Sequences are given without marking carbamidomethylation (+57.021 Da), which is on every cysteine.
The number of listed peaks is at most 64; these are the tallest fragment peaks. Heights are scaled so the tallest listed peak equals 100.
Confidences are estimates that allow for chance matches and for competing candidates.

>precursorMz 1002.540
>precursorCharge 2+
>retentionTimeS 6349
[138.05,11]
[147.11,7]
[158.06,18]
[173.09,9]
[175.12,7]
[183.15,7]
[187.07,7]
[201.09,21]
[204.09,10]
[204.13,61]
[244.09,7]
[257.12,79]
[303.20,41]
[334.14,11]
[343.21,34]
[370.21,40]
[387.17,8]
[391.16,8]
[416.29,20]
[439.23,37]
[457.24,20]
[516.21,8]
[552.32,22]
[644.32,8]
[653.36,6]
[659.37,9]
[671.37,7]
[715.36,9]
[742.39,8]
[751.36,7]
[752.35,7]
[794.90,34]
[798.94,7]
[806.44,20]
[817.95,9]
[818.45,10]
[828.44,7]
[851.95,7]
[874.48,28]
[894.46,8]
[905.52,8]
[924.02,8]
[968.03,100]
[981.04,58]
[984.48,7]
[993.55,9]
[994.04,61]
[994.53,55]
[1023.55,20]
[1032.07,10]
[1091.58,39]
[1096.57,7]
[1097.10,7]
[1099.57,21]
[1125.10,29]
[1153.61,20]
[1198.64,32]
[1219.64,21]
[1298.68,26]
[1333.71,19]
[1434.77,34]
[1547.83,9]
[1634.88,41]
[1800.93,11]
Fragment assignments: 147.11 y1; 204.13 y2; 303.20 y3; 416.29 y4; 659.37 y6; 806.44 y7; 905.52 y8; 1091.58 y10; 1333.71 y12; 1434.77 y13; 1547.83 y14; 1634.88 y15; 817.95 y15++; 874.48 y16++; 924.02 y17++; 158.06 b1; 257.12 b2; 370.21 b3; 457.24 b4; 671.37 b6; 1099.57 b10; 1198.64 b11; 794.90 b14++; 1800.93 b16; 439.23 b4-H2O; 552.32 b5-H2O; 653.36 b6-H2O; 993.55 p-H2O++; 994.04 p-NH3++; 187.07 GE internal; 244.09 NE internal; 391.16 FNE internal; 818.45 y15++ 13C
Candidate: [Carbamyl]-NVLSLTNKGEVFNELVGK (0.99)
PTMs: carbamylation on the N-terminus; Elemental formula: C88H146N24O29; Calculated monoisotopic mass: 2003.0688 Da; Bond coverage: 14 of 17; Protein match: Integrin beta-1 (ITGB1, P05556); Residues: 221-238; Taxon: Homo sapiens; Observed mass: 2003.065 Da

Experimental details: Species of origin: Homo sapiens. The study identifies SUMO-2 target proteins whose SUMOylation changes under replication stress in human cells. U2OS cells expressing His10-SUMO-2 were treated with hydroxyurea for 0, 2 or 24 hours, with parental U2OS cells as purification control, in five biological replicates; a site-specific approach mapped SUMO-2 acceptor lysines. Experimental condition: strain: U2OS; treatment: hydroxyurea; time: 24 h; extract: His10-SUMO-2 conjugate purification (denaturing). For digestion, trypsin was used. Fragmentation was carried out by HCD.